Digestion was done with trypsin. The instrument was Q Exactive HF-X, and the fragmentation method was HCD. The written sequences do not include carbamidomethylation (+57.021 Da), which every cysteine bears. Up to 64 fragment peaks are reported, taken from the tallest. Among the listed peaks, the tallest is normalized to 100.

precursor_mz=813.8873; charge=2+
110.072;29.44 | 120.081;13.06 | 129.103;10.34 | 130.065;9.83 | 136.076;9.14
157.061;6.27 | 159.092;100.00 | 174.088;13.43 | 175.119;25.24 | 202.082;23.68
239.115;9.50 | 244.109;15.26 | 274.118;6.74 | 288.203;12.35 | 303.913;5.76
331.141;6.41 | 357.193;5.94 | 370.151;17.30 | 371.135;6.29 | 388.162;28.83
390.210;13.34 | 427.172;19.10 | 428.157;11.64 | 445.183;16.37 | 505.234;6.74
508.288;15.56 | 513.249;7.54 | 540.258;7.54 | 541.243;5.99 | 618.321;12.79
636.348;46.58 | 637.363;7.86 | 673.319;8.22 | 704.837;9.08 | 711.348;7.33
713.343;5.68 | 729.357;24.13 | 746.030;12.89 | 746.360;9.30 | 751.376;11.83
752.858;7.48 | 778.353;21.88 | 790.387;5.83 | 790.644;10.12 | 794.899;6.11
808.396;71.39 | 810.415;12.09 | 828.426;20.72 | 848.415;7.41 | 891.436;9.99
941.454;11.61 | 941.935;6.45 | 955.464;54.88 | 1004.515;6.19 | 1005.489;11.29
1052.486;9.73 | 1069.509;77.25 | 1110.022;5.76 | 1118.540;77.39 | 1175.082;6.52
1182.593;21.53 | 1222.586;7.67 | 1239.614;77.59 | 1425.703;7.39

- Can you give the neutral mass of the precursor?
  The calculation (m/z − 1.00728) × 2 returns 1625.760 Da.

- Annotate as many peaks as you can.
  175.12 → y1 +R
288.20 → y2 +I
508.29 → y4 +GY
636.35 → y5 +Q
751.38 → y6 +D
808.40 → y7 +G
955.46 → y8 +F
1069.51 → y9 +N
1182.59 → y10 +L
1239.61 → y11 +G
1425.70 → y12 +W
713.34 → y12 2+
202.08 → b2 +NS
388.16 → b3 +W
445.18 → b4 +G
790.39 → y7-H2O
1052.49 → y9-NH3
1222.59 → y11-NH3
704.84 → y12-NH3 2+
370.15 → b3-H2O
371.14 → b3-NH3
427.17 → b4-H2O
428.16 → b4-NH3
540.26 → b5-H2O
541.24 → b5-NH3
174.09 → a2
244.11 → internal-WG
274.12 → internal-SW
331.14 → internal-SWG
357.19 → internal-WGL
120.08 → imm. F
136.08 → imm. Y
159.09 → imm. W

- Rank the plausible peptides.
  NSWGLNFGDQGYIR
Match confidence: near certain

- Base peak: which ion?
  mz=159.092; ion=imm. W; description=the immonium ion of tryptophan

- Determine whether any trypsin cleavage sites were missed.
  Missed cleavages: none.